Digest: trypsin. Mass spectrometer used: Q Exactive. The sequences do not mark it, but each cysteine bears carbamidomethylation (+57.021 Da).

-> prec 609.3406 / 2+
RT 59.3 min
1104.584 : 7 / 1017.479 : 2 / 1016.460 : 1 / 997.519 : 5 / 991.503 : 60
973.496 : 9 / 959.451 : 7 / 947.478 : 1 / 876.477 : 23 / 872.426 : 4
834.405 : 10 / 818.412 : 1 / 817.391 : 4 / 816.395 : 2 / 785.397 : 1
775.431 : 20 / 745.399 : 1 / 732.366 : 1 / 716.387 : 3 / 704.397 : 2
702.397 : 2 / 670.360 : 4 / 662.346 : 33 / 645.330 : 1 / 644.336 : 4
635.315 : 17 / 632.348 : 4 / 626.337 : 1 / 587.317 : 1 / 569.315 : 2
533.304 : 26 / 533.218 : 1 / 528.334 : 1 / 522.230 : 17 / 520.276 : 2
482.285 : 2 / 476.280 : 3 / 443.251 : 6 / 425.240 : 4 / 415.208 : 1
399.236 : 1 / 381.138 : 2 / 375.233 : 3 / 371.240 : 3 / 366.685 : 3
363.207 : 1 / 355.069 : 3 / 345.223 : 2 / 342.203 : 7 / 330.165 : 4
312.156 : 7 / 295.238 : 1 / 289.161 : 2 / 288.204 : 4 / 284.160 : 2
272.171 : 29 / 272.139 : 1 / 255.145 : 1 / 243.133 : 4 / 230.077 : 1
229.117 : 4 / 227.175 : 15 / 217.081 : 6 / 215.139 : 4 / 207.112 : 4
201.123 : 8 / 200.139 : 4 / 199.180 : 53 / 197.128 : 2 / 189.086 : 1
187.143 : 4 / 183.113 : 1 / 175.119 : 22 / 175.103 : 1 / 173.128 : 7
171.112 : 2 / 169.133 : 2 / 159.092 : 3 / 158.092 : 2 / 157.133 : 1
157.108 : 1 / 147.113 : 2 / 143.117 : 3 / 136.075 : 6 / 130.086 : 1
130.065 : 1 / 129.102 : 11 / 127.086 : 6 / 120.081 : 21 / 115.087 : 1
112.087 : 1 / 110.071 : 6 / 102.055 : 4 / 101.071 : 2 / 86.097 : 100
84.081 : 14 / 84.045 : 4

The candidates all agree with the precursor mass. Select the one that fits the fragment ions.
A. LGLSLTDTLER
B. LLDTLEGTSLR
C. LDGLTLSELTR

The answer is B, LLDTLEGTSLR. Totals of matched b and y ions: 3 for A, 13 for B and 3 for C.

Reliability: near certain
Assigned peaks: 84.045 E-H2O immonium; 86.097 L/I immonium; 102.055 E immonium; 112.087 R-NH3 immonium; 157.108 y1-H2O; 158.092 y1-NH3; 173.128 int. SL-CO; 175.119 y1; 183.113 int. SL-H2O; 187.143 int. TL-CO; 189.086 int. TS; 197.128 int. TL-H2O; 199.180 a2; 201.123 int. SL; 215.139 int. TL; 217.081 int. DT; 227.175 b2; 229.117 int. LD; 243.133 int. LE; 288.204 y2; 312.156 int. LDT-H2O; 330.165 int. LDT; 342.203 b3; 375.233 y3; 425.240 b4-H2O; 443.251 b4; 476.280 y4; 533.304 y5; 644.336 y6-H2O; 662.346 y6; 775.431 y7; 876.477 y8; 973.496 y9-H2O; 991.503 y9; 1104.584 y10